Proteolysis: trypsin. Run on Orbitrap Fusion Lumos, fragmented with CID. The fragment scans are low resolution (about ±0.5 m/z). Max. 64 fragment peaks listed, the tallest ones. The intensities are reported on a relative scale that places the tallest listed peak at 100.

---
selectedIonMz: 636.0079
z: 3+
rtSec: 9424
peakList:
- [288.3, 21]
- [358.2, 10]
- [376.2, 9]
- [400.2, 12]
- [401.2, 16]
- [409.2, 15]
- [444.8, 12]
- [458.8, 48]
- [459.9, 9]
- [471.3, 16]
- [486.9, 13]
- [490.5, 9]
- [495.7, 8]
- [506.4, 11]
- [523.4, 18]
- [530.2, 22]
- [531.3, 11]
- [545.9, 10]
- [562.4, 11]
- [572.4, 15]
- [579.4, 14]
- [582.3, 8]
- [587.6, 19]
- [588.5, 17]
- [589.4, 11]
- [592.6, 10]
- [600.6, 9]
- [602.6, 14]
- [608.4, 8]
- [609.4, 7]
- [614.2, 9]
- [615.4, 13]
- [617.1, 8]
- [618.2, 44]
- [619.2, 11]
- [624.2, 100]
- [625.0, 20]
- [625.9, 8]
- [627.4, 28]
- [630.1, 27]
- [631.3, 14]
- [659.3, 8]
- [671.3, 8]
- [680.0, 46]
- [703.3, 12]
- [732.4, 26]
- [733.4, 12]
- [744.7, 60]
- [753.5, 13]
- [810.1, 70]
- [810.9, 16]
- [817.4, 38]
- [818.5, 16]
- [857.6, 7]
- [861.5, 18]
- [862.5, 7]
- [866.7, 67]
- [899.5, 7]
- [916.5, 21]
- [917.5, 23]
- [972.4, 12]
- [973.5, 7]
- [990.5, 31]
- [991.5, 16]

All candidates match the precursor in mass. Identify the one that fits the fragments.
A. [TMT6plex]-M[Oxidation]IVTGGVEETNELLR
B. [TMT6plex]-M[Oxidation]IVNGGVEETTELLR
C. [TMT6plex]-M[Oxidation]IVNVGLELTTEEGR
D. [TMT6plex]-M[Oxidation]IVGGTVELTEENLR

The peptide is [TMT6plex]-M[Oxidation]IVNGGVEETTELLR (B).

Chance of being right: 0.99
What each peak is: b13(2+) 810.1 | b14(2+) 866.7 | b12-H2O(2+) 744.7 | b7(2+) 458.8 | b11-H2O(2+) 680.0 | b6 817.4 | y8 990.5 | y6 732.4 | y4 530.2 | y2 288.3 | b7 916.5 | b8(2+) 523.4 | y7 861.5 | y8 iso1 991.5 | b6 iso1 818.5 | y3 401.2 | y5 631.3 | y11(2+) 602.6 | b12(2+) 753.5 | y6 iso1 733.4 | y8(2+) 495.7 | y12(2+) 659.3 | b14-H2O(2+) 857.6 | y7 iso1 862.5 | b7-NH3 899.5